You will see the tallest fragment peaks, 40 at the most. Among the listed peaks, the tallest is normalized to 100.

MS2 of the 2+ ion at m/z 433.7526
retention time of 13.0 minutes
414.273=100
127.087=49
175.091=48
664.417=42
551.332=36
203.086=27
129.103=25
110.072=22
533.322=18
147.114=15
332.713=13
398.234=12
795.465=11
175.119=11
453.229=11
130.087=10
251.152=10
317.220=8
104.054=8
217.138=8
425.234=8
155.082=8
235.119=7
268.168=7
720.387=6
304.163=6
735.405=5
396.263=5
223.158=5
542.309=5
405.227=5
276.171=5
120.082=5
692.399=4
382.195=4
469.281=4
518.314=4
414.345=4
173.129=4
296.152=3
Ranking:
  AMIHPGLK | 0.99
Formula: C39H67N11O9S | Bond coverage: 6 of 7 | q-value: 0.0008 | Precursor neutral mass: 865.491 Da | Specificity: one end was not made by the enzyme | Residues the ladder does not order: G6-L7
Fragment assignments:
414.273=100 [y4]
127.087=49 [PG-CO internal]
175.091=48 [a2]
664.417=42 [y6]
551.332=36 [y5]
203.086=27 [b2]
129.103=25 [y1-H2O]
110.072=22 [Imm-H]
533.322=18 [n/a]
147.114=15 [y1]
332.713=13 [y6 2+]
398.234=12 [y7 2+]
795.465=11 [y7]
175.119=11 [n/a]
453.229=11 [b4]
130.087=10 [y1-NH3]
251.152=10 [IH internal]
317.220=8 [y3]
104.054=8 [Imm-M]
217.138=8 [n/a]
425.234=8 [parent-NH3 2+]
155.082=8 [PG internal]
235.119=7 [HP internal]
268.168=7 [PGL internal]
720.387=6 [b7]
304.163=6 [n/a]
735.405=5 [n/a]
396.263=5 [y4-H2O]
223.158=5 [IH-CO internal]
542.309=5 [n/a]
405.227=5 [IHPG internal]
276.171=5 [y5 2+]
120.082=5 [n/a]
692.399=4 [a7]
382.195=4 [MIH internal]
469.281=4 [n/a]
518.314=4 [n/a]
414.345=4 [n/a]
173.129=4 [n/a]
296.152=3 [n/a]

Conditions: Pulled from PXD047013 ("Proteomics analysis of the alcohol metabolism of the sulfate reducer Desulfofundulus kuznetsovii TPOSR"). The sample comes from Desulfofundulus sp. TPOSR. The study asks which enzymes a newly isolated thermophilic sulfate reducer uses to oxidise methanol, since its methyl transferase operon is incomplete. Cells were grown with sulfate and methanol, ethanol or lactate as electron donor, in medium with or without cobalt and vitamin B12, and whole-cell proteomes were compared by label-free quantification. Cell pellets sonicated in Tris-HCl, reduced (DTT), denatured (urea), alkylated (acrylamide), protein aggregation capture on magnetic beads, trypsin digestion, C8 cleanup; nanoLC C18 50 min gradient, Orbitrap Exploris 480 MS/MS, label-free quantification. Recorded for this sample: strain: TPOSR (DSM 110707); genome: GCF_011393055.1; material: cells; treatment: methanol (20 mM) as electron donor; time: mid-exponential phase. Proteins were cut into peptides with trypsin. MS2 spectra: HCD, acquired on Orbitrap Exploris 480.